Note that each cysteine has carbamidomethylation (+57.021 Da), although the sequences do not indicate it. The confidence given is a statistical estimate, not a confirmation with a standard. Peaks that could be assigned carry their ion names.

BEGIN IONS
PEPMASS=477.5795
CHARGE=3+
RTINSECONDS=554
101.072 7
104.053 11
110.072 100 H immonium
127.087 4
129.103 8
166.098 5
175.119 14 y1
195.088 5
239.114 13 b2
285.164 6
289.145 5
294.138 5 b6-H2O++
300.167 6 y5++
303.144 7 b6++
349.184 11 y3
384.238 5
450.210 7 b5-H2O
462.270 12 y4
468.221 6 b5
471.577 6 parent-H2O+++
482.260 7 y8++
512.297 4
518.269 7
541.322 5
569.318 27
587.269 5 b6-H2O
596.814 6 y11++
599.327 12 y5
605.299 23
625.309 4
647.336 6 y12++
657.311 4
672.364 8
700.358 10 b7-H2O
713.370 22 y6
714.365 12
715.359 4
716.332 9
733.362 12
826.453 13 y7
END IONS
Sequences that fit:
#1 HTGATHLNHLSSR (99%)
Formula: C59H95N23O19; Theoretical neutral mass: 1429.7175 Da; Mass error: -0.5 ppm; Bonds covered: 9 of 12; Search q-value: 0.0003; Protein: Kinesin-like protein KIF7 (KIF7, Q2M1P5); Protein positions: 204-216; Neutral mass: 1429.717 Da

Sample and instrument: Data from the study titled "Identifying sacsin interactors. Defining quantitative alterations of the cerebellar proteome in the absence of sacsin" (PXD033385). The study's record names Homo sapiens and Mus musculus. Conditions of this sample: strain: SH-SY5Y; material: SH-SY5Y cells differentiated into neurons; genotype: wild type; treatment: anti-sacsin immunoprecipitation; extract: sacsin immunoprecipitation eluate; method: Q Exactive HF. enzyme=trypsin. The data were collected using HCD fragmentation.